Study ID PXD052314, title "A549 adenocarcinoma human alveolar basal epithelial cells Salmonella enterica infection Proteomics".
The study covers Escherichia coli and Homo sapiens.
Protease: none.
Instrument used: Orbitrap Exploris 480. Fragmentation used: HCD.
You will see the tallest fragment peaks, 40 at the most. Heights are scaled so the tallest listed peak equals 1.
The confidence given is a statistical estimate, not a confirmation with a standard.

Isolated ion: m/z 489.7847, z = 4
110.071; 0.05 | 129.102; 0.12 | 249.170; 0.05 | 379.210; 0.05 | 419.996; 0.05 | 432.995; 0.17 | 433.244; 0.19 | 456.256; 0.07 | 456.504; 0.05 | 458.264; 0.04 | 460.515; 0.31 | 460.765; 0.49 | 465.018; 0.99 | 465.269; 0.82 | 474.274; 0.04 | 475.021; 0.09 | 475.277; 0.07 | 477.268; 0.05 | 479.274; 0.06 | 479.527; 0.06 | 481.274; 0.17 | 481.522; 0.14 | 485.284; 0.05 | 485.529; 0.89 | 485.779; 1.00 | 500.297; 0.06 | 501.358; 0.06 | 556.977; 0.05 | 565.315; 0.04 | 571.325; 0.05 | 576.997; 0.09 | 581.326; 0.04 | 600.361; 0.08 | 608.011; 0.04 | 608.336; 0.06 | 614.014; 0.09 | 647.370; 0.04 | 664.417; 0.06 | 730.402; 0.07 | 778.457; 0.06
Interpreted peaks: y4 = 501.358, y5 +Y = 664.417, y6 +N = 778.457, y7^2+ +H = 458.264, y9^2+ +KR = 600.361, y11^2+ +ME = 730.402, y13^3+ +LR = 576.997, b4^2+ = 249.170, b6^2+ +ME = 379.210, b9-NH3^2+ = 581.326, parent-H2O^4+ = 485.284, parent-NH3^4+ = 485.529, Imm-H = 110.071, parent-NH3^4+ M+1 = 485.779
Likeliest peptide: ARLRMEKRHNYVRKV
Certainty: very strong, 99%
Modified residues: none
Formula: C84H146N32O20S
Precursor error: -0.8 ppm
Share of listed intensity explained: 37%
Backbone bonds with an ion: 7 of 14
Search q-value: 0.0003
Protein match: Eukaryotic peptide chain release factor subunit 1 (ETF1, P62495)
Residues: 191-205
Neutral mass: 1955.110 Da